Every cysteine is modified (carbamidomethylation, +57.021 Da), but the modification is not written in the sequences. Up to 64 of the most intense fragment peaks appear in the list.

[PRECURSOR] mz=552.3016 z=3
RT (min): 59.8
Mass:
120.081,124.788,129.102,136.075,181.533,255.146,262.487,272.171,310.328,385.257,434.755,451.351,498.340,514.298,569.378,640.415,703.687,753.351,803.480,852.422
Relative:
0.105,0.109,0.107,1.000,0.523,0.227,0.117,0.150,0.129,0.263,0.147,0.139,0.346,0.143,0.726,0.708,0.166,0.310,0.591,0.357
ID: TPNPGASQVYAALLPR
Confidence: 90%
PTMs: none
Bonds covered: 7 of 15
From protein: Xylulose kinase (Xylb, Q3TNA1)
Position in protein: 519-534
Cleavage: one end was not made by the enzyme
Residues the ladder does not order: T1-Q8, P15-R16
Ion assignments: 136.075 is Y immonium | 569.378 is y5 | 640.415 is y6 | 803.480 is y7 | 852.422 is b9 | 498.340 is y4 | 753.351 is b8 | 385.257 is y3 | 255.146 is y2-NH3 | 272.171 is y2

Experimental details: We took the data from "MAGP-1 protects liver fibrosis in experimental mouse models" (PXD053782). The sample was obtained from Mus musculus. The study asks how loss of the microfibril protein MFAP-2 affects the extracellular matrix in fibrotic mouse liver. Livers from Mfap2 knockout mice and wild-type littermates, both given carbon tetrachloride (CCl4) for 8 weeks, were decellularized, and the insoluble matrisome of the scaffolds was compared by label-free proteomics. The sample: material: liver extracellular matrix scaffold; genotype: wild type (Mfap2+/+ littermate); treatment: carbon tetrachloride (CCl4) injection; time: 8 weeks of CCl4; extract: decellularized insoluble matrix, in-solution digest. Digestion of the proteins employed trypsin. Peptides were fragmented with HCD and the spectra were recorded on LTQ Orbitrap Elite.